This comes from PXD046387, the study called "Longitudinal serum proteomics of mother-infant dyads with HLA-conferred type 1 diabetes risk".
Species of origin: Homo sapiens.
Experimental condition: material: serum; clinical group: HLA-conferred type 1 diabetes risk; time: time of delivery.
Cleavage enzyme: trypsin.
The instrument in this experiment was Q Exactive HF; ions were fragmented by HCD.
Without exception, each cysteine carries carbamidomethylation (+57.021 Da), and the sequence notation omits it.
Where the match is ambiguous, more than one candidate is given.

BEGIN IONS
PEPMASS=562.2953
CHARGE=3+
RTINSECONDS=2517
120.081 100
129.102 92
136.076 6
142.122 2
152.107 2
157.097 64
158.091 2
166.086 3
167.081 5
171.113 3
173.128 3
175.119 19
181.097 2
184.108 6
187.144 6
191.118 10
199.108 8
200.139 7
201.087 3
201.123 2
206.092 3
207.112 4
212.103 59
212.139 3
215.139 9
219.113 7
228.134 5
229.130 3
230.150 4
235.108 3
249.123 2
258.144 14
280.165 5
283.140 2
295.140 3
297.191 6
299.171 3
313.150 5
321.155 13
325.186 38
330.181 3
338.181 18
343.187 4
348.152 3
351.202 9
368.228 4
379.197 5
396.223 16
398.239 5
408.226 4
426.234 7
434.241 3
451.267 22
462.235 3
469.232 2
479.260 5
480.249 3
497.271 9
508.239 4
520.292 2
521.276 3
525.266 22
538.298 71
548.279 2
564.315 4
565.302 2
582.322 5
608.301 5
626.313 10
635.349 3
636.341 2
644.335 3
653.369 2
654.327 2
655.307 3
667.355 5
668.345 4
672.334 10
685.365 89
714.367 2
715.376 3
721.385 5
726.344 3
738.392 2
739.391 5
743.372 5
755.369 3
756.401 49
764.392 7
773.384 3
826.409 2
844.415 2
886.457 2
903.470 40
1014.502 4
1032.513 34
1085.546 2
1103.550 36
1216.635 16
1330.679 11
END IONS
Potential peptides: {"(+43.01)-ITPNLAEFAFSLYR": "fair"}
Measured neutral mass: 1683.864 Da
Explained peaks: immonium F (120.081); a1 (129.102); immonium Y (136.076); b1 (157.097); y1-NH3 (158.091); int TP-CO (171.113); int SL-CO (173.128); y1 (175.119); int TP-H2O (181.097); int PN-CO (184.108); int FA-CO (191.118); int TP (199.108); int NL-CO (200.139); int AE (201.087); int SL (201.123); int FS-CO (207.112); int PN (212.103); int FA (219.113); int NL (228.134); a2 (230.150); int FS (235.108); b2 (258.144); int TPN-H2O (295.140); int NLA (299.171); int TPN (313.150); y2-NH3 (321.155); int PNL (325.186); y2 (338.181); y5++ (343.187); int AEF (348.152); int PNLA (396.223); int TPNL (426.234); y3-NH3 (434.241); y3 (451.267); y4-H2O (520.292); y4-NH3 (521.276); int PNLAE (525.266); y4 (538.298); b5-H2O (564.315); b5-NH3 (565.302); b5 (582.322); b6-H2O (635.349); y5-H2O (667.355); y5-NH3 (668.345); int PNLAEF (672.334); y5 (685.365); y12++ (714.367); y6-H2O (738.392); y6 (756.401); b7-H2O (764.392); y7 (903.470); y8-H2O (1014.502); y8 (1032.513); y9-H2O (1085.546); y9 (1103.550); y10 (1216.635); y11 (1330.679)